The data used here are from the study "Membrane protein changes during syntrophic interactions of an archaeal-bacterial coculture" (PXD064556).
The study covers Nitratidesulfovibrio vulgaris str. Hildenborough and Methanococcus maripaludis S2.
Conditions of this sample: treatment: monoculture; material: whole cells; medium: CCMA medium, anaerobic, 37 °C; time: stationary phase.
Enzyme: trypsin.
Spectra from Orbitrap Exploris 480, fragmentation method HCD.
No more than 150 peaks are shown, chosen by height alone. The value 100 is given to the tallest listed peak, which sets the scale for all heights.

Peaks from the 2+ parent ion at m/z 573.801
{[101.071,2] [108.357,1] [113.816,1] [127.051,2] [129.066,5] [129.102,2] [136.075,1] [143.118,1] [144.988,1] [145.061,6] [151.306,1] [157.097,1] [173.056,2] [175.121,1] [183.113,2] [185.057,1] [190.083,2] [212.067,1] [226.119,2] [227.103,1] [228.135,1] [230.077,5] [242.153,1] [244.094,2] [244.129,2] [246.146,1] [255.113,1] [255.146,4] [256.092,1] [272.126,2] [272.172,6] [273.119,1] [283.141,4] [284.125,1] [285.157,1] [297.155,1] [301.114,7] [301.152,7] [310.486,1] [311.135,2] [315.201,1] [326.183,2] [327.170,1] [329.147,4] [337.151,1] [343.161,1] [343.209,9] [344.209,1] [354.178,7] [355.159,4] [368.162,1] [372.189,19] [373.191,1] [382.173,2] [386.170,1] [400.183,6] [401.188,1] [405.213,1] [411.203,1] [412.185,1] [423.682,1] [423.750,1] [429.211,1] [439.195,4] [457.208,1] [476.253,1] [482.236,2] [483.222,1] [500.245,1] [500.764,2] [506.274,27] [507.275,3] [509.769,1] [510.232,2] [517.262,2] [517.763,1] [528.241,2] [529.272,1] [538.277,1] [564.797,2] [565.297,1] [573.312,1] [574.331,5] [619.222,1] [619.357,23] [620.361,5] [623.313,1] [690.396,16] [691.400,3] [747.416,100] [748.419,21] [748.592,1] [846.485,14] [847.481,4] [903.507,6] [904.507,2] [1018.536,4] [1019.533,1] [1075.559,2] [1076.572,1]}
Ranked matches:
  AGN[Deamidated]GVGAIYAPR	0.99
PTMs: deamidation on N3
Share of listed intensity explained: 83%
Backbone bonds with an ion: 11 of 11
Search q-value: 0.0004
Neutral mass: 1145.587 Da
Ions assigned: 175.121 [y1], 272.172 [y2], 343.209 [y3], 506.274 [y4], 619.357 [y5], 690.396 [y6], 747.416 [y7], 846.485 [y8], 423.750 [y8(2+)], 903.507 [y9], 1018.536 [y10], 509.769 [y10(2+)], 1075.559 [y11], 538.277 [y11(2+)], 129.066 [b2], 244.094 [b3], 301.114 [b4], 400.183 [b5], 457.208 [b6], 528.241 [b7], 255.146 [y2-NH3], 326.183 [y3-NH3], 382.173 [b5-H2O], 439.195 [b6-H2O], 510.232 [b7-H2O], 623.313 [b8-H2O], 101.071 [a2], 273.119 [a4], 372.189 [a5], 429.211 [a6], 500.245 [a7], 564.797 [p-H2O(2+)], 129.102 [internal GV-CO], 145.061 [internal GN[Deamidated]-CO], 157.097 [internal GV], 173.056 [internal GN[Deamidated]], 228.135 [internal VGA], 230.077 [internal GN[Deamidated]G], 242.153 [internal GAI], 272.126 [internal N[Deamidated]GV], 285.157 [internal GVGA], 329.147 [internal GN[Deamidated]GV], 405.213 [internal GAIY], 136.075 [imm Y], 373.191 [a5+i], 401.188 [b5+i], 507.275 [y4+i], 565.297 [p-H2O(2+)+i], 620.361 [y5+i], 691.400 [y6+i], 748.419 [y7+i], 847.481 [y8+i], 904.507 [y9+i], 1019.533 [y10+i]